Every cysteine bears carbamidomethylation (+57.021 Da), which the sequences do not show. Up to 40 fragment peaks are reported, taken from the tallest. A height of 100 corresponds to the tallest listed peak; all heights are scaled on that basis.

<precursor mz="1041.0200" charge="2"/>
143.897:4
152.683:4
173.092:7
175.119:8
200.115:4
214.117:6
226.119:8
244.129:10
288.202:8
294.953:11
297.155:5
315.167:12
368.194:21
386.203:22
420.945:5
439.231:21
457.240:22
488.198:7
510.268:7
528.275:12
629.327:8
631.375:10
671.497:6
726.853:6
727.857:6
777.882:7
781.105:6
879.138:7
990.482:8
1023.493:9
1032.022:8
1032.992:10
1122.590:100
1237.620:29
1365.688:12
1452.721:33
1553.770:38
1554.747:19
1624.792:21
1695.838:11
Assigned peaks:
y1 +R 175.119
y2 +L 288.202
y5 +LTE 631.375
y9 1122.590
y10 +D 1237.620
y11 +Q 1365.688
y12 +S 1452.721
y12 2+ 726.853
y13 +T 1553.770
y14 +A 1624.792
y15 +A 1695.838
y19 2+ 990.482
b2 +TA 173.092
b3 +A 244.129
b4 +A 315.167
b5 +A 386.203
b6 +A 457.240
b7 +A 528.275
b8 +T 629.327
b3-H2O 226.119
b4-H2O 297.155
b5-H2O 368.194
b6-H2O 439.231
b7-H2O 510.268
precursor-H2O 2+ 1032.022
int. AAA 214.117
Sequence: TAAAAAATSQDPEQHLTELR
Posterior probability: 0.99
Close rivals: -
Mods: none
Chemical formula: C86H141N27O33
Calculated mass: 2080.0185 Da
Precursor mass error: +3.3 ppm
Explained intensity: 81%

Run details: The sample was taken from Homo sapiens. Fragmentation method: HCD.